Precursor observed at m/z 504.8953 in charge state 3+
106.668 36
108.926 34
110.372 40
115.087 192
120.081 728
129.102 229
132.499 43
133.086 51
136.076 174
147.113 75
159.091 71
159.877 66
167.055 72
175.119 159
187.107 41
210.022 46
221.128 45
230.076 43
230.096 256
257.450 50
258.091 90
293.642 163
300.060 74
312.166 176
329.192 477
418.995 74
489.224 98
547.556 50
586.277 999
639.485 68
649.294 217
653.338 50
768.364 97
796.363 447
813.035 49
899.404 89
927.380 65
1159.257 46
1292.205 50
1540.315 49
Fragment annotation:
y1 175.119
y3 329.192
y4 489.224
y5 586.277
y5^2 293.642
b5 649.294
b6 796.363
y3-17 312.166
a2 187.107
a6 768.364
int(PC(+57.02)-28) 230.096
int(PC(+57.02)) 258.091
immonium F 120.081
immonium Y 136.076
Peptide candidates: {"DVRDYFMPC(+57.02)PGR": "99%"}
PTMs: carbamidomethylation on C9 | Chemical formula: C65H97N19O19S2 | Theoretical neutral mass: 1511.6650 Da | Error: -0.6 ppm | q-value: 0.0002 | Measured neutral mass: 1511.664 Da

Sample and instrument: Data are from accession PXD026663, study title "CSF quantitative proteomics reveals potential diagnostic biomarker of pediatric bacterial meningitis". The sample was obtained from Homo sapiens. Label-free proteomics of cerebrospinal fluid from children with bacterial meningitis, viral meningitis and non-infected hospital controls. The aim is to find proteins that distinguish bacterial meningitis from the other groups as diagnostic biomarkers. Recorded for this sample: material: cerebrospinal fluid. Digested with trypsin. Acquisition was done on Q Exactive. Multiply charged fragments may be listed at their singly charged m/z, since the data were charge-deconvoluted.